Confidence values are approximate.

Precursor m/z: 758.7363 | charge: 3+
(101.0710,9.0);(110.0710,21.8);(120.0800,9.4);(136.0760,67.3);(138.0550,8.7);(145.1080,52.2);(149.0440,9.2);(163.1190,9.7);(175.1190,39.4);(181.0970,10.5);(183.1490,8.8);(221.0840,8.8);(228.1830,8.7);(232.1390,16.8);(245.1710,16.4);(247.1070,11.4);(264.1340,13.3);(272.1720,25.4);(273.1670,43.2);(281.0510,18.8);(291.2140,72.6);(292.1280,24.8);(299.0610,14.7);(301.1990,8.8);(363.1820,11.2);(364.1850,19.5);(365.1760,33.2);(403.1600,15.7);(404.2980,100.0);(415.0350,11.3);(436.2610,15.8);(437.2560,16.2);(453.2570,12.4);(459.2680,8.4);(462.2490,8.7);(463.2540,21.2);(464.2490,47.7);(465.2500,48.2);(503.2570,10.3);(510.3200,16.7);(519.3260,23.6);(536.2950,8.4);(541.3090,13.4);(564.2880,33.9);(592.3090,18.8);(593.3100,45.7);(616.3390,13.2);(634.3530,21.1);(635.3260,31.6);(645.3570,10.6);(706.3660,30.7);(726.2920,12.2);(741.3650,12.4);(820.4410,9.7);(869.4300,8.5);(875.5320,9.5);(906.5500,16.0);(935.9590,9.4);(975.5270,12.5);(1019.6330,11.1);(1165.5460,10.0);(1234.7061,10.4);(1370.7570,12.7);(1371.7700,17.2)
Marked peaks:
mz,ion
291.2140,y1 +K[iTRAQ4plex]
404.2980,y2 +L
519.3260,y3 +D
634.3530,y4 +D
906.5500,y5 +K[iTRAQ4plex]
1019.6330,y6 +L
510.3200,y6^2
820.4410,y11^2
273.1670,b1 +[iTRAQ4plex]-Q
564.2880,b3 +YQ
635.3260,b4 +A
706.3660,b5 +A
869.4300,b6 +Y
935.9590,b13^2
616.3390,y4-H2O
245.1710,a1
536.2950,a3
264.1340,int(YQ-CO)
292.1280,int(YQ)
503.2570,int(K[iTRAQ4plex]DD)
101.0710,immonium Q
136.0760,immonium Y
145.1080,tag ion
Leading candidate: [iTRAQ4plex]-QYQAAYEQELK[iTRAQ4plex]DDLK[iTRAQ4plex]
How sure: confident
Theoretical neutral mass: 2273.1905 Da | Error: -1.5 ppm | Matched intensity: 48% | Backbone bonds with an ion: 11 of 14 | Taxon: Mus musculus | Measured neutral mass: 2273.187 Da

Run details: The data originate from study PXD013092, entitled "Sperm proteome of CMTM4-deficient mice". Source species: Mus musculus. Recorded for this sample: material: sperm; itraq mix: Cmtm4 knockout and wild type. Digestion of the proteins employed trypsin. For these measurements the instrument was Q Exactive.